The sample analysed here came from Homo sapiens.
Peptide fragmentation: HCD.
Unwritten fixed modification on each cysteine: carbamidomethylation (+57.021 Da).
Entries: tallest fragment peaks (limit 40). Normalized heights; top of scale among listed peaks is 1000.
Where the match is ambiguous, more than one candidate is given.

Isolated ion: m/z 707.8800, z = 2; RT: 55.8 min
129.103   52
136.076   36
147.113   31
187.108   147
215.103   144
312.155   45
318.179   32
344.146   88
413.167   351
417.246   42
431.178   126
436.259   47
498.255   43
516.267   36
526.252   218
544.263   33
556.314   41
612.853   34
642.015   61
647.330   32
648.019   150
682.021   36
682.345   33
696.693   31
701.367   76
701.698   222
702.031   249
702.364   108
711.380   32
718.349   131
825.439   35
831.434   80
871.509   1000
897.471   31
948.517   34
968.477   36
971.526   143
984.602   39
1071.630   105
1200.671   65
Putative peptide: DVESIPIMLVGNK
How sure: 90%
Error: -5.9 ppm
Precursor neutral mass: 1413.745 Da
Marked peaks: 871.509 y(8), 413.167 b(4)-H2O, 526.252 b(5)-H2O, 187.108 a(2), 215.103 b(2), 431.178 b(4), 1071.630 y(10), 344.146 b(3), 1200.671 y(11), 129.103 y(1)-H2O, 436.259 y(8)^2, 417.246 y(4), 984.602 y(9), 516.267 a(5), 544.263 b(5), 318.179 y(3), 147.113 y(1)